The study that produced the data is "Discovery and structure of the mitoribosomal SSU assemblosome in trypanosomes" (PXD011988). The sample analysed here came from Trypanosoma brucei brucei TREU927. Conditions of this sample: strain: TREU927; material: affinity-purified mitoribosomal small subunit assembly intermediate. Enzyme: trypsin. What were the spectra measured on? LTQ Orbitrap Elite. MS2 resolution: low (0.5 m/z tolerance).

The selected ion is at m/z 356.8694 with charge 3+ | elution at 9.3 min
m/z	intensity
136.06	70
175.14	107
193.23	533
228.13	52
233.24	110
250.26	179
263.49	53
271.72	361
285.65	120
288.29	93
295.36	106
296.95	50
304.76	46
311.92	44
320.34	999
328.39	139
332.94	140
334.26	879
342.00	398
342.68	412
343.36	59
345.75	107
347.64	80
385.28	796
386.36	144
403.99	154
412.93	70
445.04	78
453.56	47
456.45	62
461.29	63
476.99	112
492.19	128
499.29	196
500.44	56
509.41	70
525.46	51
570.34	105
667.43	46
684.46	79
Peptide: YVHAVNPIR 0.99
Mods: none | Formula: C49H77N15O12 | Share of listed intensity explained: 41% | Protein's organism: Trypanosoma brucei | Observed mass: 1067.586 Da | Order taken from the database: H3-V5
Explained peaks:
175.14,y(1)
193.23,y(3)^2+
250.26,y(4)^2+
285.65,b(5)^2+
288.29,y(2)
342.68,b(6)^2+
385.28,y(3)
386.36,y(3) iso1
403.99,y(7)^2+
453.56,y(8)^2+
499.29,y(4)
500.44,y(4) iso1
570.34,b(5)
684.46,b(6)